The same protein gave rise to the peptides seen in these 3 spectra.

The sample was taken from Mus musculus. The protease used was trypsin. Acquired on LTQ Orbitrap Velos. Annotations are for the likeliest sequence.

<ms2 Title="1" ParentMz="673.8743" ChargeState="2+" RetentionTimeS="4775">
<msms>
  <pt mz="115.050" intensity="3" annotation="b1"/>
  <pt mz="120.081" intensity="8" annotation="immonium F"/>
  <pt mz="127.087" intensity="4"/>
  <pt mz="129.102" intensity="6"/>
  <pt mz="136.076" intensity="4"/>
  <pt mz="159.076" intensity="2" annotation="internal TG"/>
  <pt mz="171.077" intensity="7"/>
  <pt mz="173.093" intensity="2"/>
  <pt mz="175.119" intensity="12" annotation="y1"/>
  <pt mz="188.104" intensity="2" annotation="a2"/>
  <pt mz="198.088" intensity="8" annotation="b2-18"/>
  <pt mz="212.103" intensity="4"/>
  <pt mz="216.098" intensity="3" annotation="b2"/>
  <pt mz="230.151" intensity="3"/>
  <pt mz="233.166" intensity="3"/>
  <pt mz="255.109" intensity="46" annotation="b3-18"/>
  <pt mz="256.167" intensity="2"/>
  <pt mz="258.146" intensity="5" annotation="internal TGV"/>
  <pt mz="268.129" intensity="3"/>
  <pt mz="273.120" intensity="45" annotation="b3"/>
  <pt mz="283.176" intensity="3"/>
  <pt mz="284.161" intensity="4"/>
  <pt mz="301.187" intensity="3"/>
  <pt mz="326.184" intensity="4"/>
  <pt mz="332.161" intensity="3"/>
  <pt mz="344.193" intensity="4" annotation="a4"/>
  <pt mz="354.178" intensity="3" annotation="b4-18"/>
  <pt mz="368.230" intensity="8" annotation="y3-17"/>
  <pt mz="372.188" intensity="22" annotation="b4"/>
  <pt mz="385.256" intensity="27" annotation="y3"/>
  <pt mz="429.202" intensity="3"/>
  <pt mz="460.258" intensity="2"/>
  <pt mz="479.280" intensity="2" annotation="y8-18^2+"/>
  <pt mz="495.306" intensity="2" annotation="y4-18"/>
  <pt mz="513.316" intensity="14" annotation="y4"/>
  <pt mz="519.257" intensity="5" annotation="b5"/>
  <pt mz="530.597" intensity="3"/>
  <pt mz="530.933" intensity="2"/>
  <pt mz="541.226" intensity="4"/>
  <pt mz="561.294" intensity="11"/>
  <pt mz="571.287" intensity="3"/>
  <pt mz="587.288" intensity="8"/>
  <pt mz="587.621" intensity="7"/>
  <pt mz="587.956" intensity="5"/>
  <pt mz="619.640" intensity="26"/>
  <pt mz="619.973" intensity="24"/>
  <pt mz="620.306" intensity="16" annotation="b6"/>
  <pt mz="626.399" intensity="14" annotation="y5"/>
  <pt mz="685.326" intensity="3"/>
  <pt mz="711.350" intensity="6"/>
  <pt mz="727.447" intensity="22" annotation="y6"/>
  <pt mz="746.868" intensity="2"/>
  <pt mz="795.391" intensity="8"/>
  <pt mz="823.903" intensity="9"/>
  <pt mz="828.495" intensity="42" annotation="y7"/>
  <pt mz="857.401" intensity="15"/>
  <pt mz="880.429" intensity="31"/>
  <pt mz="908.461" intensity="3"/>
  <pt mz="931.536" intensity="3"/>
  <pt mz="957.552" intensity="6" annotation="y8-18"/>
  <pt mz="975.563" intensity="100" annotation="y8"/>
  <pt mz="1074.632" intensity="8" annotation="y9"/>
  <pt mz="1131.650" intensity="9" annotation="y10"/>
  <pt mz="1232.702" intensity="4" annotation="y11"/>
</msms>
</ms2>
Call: (carb)-ATGVFTTLQPLR [0.90]

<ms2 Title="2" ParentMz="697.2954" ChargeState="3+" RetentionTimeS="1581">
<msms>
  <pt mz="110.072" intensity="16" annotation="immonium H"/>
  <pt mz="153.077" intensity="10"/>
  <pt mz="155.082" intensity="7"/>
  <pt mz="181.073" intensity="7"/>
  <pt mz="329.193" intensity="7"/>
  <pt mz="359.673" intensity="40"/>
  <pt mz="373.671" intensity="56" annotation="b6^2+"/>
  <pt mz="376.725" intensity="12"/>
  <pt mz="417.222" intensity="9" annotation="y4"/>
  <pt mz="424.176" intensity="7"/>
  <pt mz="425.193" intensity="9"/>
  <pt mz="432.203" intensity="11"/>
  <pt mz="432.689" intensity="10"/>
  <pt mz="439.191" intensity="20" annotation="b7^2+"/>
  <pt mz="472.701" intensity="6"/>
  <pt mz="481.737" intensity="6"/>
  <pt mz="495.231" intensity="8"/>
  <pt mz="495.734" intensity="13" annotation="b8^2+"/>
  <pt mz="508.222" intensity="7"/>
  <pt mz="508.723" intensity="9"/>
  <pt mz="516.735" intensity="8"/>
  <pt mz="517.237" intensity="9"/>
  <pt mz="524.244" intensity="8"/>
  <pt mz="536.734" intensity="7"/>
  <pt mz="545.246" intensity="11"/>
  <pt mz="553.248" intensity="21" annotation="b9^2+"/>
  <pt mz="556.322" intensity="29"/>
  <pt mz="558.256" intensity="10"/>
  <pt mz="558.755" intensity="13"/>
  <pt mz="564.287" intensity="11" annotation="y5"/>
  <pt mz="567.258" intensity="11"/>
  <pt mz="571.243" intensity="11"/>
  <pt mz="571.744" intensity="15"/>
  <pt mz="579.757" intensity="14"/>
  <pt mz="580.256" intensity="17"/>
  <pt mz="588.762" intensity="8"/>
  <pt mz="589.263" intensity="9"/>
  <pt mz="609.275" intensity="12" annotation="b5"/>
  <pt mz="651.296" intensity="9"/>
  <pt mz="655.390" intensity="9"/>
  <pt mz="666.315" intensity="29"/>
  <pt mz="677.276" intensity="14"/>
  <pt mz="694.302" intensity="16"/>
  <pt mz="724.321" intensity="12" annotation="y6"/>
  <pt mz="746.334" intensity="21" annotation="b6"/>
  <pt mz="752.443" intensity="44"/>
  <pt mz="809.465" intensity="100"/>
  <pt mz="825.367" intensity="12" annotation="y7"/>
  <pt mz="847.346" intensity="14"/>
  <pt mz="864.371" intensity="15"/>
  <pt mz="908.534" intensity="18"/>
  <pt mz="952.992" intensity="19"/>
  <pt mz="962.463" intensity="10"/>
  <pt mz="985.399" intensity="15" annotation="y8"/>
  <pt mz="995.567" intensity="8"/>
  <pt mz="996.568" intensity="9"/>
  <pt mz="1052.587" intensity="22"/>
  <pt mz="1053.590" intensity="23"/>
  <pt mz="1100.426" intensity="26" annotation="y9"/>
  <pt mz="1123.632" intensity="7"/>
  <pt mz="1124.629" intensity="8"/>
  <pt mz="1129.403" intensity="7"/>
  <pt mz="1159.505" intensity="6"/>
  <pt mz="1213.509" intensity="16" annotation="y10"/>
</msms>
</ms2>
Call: RHEEGHMLN(deam)C(cam)TC(cam)FGQGR [0.99]

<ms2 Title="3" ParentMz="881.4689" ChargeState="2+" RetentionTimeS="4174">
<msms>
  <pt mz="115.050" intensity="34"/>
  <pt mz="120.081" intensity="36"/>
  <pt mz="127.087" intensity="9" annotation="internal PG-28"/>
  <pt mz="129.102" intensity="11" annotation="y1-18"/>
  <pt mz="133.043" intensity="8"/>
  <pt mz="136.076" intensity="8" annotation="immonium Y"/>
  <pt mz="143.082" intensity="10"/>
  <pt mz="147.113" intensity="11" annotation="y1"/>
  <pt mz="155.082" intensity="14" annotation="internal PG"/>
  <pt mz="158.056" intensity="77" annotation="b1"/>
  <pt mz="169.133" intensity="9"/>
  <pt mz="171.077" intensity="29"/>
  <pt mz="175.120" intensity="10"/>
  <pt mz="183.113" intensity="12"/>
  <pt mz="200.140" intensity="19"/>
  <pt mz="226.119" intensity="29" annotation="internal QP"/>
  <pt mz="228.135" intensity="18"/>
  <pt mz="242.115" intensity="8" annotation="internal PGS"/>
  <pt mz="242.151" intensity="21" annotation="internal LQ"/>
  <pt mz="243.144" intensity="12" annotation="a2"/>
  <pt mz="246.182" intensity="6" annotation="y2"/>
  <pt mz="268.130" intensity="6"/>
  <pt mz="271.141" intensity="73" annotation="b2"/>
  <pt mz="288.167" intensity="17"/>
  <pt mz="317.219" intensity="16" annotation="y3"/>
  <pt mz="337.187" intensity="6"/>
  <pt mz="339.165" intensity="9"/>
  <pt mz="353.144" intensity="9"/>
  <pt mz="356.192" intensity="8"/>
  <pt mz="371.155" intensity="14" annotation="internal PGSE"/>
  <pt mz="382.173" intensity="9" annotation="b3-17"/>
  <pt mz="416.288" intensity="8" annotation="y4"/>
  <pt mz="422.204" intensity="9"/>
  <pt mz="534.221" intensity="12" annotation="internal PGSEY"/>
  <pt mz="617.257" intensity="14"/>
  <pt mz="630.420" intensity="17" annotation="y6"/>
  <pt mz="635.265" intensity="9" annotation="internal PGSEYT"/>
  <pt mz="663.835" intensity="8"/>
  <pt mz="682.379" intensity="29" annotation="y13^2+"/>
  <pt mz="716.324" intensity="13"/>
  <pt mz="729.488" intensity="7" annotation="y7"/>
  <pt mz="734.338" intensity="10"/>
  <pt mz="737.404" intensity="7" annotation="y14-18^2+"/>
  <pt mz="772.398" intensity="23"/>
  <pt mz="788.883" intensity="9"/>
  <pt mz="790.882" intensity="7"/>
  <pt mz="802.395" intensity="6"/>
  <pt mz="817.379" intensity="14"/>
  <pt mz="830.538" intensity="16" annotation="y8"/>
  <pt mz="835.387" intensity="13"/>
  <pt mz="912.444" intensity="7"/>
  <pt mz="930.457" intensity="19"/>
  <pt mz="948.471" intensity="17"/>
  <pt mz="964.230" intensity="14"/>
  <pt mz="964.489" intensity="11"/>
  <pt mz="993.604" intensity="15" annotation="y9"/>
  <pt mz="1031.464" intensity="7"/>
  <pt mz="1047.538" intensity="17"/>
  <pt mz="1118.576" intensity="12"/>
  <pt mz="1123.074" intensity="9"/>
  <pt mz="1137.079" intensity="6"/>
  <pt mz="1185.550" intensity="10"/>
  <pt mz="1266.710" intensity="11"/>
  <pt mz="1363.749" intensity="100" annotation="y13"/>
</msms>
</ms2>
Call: (carb)-NLQPGSEYTVTLVAVK [0.90]

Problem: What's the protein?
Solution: Fibronectin (Fn1, P11276).